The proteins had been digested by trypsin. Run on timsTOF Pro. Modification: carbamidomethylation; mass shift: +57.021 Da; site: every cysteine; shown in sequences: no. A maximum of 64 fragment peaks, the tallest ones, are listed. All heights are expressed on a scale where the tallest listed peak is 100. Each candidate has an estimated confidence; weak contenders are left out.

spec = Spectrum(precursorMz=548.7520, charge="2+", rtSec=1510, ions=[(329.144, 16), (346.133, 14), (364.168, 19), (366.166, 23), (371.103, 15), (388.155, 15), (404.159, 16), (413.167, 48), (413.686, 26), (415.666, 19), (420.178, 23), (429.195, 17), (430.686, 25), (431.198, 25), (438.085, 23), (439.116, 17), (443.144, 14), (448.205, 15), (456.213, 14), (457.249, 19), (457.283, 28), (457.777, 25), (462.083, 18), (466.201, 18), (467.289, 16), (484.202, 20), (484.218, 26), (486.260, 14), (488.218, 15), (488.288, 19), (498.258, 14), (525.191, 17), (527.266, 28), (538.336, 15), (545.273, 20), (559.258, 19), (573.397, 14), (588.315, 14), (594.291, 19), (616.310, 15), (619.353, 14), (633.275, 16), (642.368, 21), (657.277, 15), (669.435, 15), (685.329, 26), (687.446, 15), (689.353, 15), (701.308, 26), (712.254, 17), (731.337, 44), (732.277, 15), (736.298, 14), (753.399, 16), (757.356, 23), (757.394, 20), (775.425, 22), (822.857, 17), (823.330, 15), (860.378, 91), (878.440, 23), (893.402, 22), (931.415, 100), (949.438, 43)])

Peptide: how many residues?
10 residues.

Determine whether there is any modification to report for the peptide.
None.

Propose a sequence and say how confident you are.
FGDKPADEAF
How sure: 99%

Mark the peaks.
366.166 [y3], 545.273 [b5], 616.310 [b6], 731.337 [b7], 860.378 [b8], 931.415 [b9], 431.198 [b4-NH3], 527.266 [b5-H2O], 588.315 [a6], 413.167 [int PADE], 484.202 [int PADEA]